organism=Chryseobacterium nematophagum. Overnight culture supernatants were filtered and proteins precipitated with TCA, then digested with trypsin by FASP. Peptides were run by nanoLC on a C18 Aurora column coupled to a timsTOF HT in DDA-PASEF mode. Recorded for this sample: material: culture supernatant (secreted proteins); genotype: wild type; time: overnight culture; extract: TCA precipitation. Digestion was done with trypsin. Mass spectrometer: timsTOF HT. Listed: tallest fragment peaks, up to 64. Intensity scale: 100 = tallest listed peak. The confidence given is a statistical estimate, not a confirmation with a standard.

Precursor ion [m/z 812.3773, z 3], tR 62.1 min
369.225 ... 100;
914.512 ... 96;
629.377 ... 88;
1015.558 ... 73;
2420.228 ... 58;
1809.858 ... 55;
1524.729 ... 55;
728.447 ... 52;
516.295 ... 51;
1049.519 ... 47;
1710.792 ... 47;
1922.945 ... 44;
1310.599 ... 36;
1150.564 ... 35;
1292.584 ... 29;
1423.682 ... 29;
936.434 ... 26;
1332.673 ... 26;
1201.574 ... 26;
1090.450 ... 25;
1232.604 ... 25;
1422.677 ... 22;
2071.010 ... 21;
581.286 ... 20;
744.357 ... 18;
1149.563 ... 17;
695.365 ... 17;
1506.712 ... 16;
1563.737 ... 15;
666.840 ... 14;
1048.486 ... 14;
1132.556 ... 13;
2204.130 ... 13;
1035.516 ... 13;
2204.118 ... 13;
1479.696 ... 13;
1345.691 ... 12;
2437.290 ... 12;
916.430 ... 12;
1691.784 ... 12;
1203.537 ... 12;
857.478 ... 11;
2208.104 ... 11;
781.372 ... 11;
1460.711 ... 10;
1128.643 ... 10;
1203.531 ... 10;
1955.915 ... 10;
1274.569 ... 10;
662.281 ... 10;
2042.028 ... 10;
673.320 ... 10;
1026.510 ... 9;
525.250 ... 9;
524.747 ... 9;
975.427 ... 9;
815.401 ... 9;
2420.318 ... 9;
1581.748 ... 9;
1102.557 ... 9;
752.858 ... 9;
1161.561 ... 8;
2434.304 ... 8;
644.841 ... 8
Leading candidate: AGYKPGDDIMIALDC[Carbamidomethyl]AASEFYK (prob. 0.90)
Modifications: carbamidomethylation on C15; Theoretical neutral mass: 2434.1185 Da; Precursor error: -3.5 ppm; Explained intensity: 15%; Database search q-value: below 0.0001; Source protein: Enolase (eno, A0A3M7TCH9); Residues whose order the peaks leave open: A1-M10, S18-K22
Labelled peaks:
ion	m/z
y9	1090.45
b12	1232.60
b11²⁺	581.29
y6	744.36
b10	1048.49
b13	1345.69
b18-H2O²⁺	916.43
b16	1691.78
y10	1203.54
b14	1460.71
y11	1274.57
y5	673.32
b10²⁺ M+1	525.25
b10²⁺	524.75
y8	975.43
y7	815.40
b11	1161.56